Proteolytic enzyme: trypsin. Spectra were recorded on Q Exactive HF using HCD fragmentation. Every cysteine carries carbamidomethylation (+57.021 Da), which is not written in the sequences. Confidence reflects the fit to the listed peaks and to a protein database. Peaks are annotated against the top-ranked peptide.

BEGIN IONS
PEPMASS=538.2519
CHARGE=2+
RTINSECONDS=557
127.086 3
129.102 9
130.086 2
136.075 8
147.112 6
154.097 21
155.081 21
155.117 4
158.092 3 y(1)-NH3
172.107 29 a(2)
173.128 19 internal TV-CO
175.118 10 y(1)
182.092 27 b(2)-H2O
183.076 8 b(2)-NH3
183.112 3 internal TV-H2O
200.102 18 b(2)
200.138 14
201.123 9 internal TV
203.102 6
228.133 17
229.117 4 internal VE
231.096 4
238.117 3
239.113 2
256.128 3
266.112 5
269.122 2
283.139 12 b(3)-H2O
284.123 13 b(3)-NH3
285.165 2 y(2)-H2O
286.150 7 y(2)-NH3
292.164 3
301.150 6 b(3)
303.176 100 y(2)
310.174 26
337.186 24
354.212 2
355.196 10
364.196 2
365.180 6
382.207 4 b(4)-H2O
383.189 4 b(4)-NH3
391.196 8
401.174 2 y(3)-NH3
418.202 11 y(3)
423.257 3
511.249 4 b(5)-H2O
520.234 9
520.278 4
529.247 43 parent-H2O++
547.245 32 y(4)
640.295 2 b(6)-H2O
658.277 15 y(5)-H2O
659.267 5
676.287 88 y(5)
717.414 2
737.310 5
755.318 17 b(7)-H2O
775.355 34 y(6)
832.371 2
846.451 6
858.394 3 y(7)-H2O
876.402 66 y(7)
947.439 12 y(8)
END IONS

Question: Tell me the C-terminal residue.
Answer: R, arginine.

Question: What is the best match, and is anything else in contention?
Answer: QATVEEDQR
Match confidence: 99%

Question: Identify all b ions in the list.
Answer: b2 and b3.

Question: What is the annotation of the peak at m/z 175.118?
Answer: m/z 175.118 corresponds to y(1), i.e. the last residue (R), charge 1+.

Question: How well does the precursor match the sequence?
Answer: The theoretical value, m/z 538.2544, yields a relative error of -4.6 ppm.

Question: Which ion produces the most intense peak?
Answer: The signal at m/z 303.176 corresponds to y(2), namely the last 2 residues (QR), charge 1+.